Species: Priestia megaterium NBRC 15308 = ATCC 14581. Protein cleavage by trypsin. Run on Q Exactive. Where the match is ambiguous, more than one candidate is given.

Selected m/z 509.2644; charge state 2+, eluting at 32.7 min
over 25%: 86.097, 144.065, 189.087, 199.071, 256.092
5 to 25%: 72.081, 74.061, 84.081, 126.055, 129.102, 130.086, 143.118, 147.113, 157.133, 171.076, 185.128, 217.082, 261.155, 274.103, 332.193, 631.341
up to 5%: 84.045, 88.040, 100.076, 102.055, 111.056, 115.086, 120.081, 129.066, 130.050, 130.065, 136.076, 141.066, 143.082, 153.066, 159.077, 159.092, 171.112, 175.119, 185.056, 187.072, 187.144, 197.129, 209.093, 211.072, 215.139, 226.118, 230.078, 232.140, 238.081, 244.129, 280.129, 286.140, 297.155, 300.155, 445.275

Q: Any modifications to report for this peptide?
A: No, none.

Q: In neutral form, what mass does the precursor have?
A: The calculation (m/z − 1.00728) × 2 returns 1016.514 Da.

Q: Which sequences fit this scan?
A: DTGLGEIANK (0.99)

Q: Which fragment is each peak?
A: 147.11 is y1, 261.16 is y2, 332.19 is y3, 445.28 is y4, 631.34 is y6, 217.08 is b2, 274.10 is b3, 129.10 is y1-H2O, 130.09 is y1-NH3, 244.13 is y2-NH3, 199.07 is b2-H2O, 256.09 is b3-H2O, 88.04 is a1, 189.09 is a2, 141.07 is int TG-H2O, 143.12 is int GL-CO, 157.13 is int IA-CO, 159.08 is int TG, 171.11 is int GL, 185.13 is int IA, 187.07 is int GE, 300.16 is int LGE, 74.06 is Imm-T, 84.05 is Imm-E-H2O, 84.08 is Imm-K-NH3, 86.10 is Imm-L/I, 102.06 is Imm-E